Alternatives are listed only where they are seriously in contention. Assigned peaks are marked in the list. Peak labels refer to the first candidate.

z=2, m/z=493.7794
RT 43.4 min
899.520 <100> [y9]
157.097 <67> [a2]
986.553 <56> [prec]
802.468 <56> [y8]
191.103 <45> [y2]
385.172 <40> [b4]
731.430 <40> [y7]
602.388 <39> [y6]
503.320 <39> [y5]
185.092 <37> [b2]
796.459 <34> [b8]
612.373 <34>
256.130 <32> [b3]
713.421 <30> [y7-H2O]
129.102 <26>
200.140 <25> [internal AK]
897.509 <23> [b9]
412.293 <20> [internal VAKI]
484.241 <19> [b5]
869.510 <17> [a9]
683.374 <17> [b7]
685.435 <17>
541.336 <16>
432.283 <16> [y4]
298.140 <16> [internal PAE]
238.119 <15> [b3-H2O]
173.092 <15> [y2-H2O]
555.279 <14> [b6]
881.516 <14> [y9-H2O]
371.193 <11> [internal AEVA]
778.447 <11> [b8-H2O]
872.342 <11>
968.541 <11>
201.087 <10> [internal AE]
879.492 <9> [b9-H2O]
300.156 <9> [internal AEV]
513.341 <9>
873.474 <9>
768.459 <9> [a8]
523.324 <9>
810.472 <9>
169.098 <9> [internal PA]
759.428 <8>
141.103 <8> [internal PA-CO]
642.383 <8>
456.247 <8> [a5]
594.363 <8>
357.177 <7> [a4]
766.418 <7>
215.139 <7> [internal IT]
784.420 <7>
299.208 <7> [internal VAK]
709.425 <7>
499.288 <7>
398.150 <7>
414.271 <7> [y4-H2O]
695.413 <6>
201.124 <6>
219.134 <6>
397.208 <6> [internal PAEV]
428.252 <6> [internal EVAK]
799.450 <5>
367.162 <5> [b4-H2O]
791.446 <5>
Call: SPAEVAKITA
Confidence in the match: almost certain
Other contenders: none found
Theoretical neutral mass: 985.5444 Da
From protein: Nuclear receptor coactivator 3 (NCOA3, Q9Y6Q9)
Residues: 694-703
Organism: Homo sapiens
Neutral mass: 985.544 Da
Residues whose order the peaks leave open: none

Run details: This sample is of Homo sapiens origin. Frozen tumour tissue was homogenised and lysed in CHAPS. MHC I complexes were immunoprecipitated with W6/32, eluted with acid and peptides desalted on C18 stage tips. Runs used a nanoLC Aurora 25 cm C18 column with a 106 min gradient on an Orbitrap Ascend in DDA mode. Recorded for this sample: material: primary tumor tissue (colon); clinical group: colorectal adenocarcinoma; extract: HLA class I peptides (W6/32 immunoprecipitation). No enzymatic digestion preceded the measurement of these peptides. Acquired on Orbitrap Ascend.